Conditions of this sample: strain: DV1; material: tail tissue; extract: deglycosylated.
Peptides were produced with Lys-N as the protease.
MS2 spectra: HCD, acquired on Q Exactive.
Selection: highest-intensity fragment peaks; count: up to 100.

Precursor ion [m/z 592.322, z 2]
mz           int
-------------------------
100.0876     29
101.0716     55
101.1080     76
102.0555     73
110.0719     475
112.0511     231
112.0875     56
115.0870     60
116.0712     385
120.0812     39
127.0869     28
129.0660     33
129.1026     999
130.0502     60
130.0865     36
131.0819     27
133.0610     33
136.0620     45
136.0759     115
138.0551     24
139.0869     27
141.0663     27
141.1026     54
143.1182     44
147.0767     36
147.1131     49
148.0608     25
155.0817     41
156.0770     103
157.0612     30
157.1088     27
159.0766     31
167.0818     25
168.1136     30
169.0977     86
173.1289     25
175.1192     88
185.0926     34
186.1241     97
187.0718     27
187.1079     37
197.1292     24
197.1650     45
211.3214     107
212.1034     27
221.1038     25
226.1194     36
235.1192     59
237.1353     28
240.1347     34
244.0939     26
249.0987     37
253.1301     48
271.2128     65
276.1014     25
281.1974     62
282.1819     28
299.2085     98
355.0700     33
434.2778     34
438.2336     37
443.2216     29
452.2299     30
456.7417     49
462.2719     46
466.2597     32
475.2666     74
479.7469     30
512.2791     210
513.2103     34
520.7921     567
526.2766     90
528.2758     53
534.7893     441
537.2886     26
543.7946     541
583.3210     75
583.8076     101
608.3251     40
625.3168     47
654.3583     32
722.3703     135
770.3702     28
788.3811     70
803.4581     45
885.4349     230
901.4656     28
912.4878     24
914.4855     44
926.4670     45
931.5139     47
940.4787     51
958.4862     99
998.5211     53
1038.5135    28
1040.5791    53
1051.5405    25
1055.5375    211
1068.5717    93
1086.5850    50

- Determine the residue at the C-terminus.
  Proline, P.

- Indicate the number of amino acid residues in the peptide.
  Residue count: 10.

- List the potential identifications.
  1. KGIYNARQHP: 99%

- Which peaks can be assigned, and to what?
  101.0716 imm. Q
101.1080 a1
110.0719 imm. H
112.0875 imm. R-17
116.0712 y1
136.0759 imm. Y
168.1136 b2-18
169.0977 b2-17
186.1241 b2
235.1192 y2-18
253.1301 y2
271.2128 a3
281.1974 b3-18
282.1819 b3-17
299.2085 b3
434.2778 a4
443.2216 y7^2+
462.2719 b4
466.2597 b8^2+
526.2766 b9-17^2+
528.2758 y9^2+
534.7893 b9^2+
537.2886 y4
583.3210 precursor-18^2+
583.8076 precursor-17^2+
608.3251 y5
722.3703 y6
803.4581 b7
885.4349 y7
914.4855 b8-17
931.5139 b8
998.5211 y8
1038.5135 y9-17
1040.5791 a9
1051.5405 b9-17
1055.5375 y9
1068.5717 b9